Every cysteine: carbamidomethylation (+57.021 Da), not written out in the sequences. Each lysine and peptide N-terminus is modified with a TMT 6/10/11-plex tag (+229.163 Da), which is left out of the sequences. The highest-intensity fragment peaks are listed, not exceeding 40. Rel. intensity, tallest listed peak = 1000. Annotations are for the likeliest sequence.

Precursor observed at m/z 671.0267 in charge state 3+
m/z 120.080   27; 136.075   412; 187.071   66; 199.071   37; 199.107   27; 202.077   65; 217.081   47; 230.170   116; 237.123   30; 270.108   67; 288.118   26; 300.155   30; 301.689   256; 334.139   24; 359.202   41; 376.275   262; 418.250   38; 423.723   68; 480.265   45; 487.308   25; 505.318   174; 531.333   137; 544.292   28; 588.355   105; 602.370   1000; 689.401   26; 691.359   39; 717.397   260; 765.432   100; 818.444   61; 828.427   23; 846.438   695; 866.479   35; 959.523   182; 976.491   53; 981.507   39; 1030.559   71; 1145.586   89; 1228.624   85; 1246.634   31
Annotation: no ion series assigned
Likeliest peptide: unknown
Observed mass: 2010.058 Da

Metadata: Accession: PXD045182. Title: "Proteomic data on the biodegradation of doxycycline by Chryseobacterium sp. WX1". The sample analysed here came from Chryseobacterium sp. P567. Recorded for this sample: strain: WX1; material: cells; time: 24 h; medium: doxycycline degradation medium. Proteins were digested with trypsin. Mass spectrometer: Orbitrap Exploris 480. Fragmentation method: HCD.